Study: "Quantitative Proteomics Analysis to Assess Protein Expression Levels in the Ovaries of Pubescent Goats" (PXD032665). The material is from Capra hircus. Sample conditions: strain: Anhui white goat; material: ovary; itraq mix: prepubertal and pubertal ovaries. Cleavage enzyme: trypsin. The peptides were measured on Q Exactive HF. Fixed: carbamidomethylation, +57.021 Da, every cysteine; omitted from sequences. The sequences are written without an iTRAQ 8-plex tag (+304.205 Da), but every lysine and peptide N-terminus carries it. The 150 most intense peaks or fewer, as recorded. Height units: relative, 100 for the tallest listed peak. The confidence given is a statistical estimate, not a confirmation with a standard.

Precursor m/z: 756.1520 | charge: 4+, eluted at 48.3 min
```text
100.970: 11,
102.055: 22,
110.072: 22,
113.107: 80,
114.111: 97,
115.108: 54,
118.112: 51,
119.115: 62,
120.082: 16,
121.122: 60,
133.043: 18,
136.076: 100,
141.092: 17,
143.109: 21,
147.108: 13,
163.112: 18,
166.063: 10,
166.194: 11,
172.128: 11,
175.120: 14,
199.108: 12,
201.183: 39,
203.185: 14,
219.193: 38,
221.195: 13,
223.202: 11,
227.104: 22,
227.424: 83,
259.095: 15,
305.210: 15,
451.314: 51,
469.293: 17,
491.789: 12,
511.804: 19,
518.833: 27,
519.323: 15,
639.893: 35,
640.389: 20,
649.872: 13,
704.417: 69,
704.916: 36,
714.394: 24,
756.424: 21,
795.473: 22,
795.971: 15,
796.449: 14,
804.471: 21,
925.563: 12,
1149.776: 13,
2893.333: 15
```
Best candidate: AKEVLEEISCYPENNDAK, probability 0.90
PTMs: only the fixed ones
Chemical formula: C110[13C]21H213N32[15N]3O43S
Calculated monoisotopic mass: 3020.5893 Da
Mass error: -3.4 ppm
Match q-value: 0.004
Protein match: Peripheral plasma membrane protein CASK (CASK, A0A452EQX2)
Protein positions: 409-426
Protein's organism: Capra hircus
Residues the ladder does not order: A1-E3, L5-E6, I8-S9, C10-A17
Annotated peaks:
y1 +K 451.314
b3 2+ +AKE 469.293
b4 2+ +V 518.833
b6 2+ +LE 639.893
b7 2+ +E 704.417
b9 2+ +IS 804.471
b9-H2O 2+ 795.473
imm E 102.055
imm C(cam) 133.043
imm Y 136.076
whole tag 305.210
reporter 113.107
reporter 114.111
reporter 115.108
reporter 118.112
reporter 119.115
reporter 121.122
b6 2+ iso1 640.389
b7 2+ iso1 704.916
b9-H2O 2+ iso1 795.971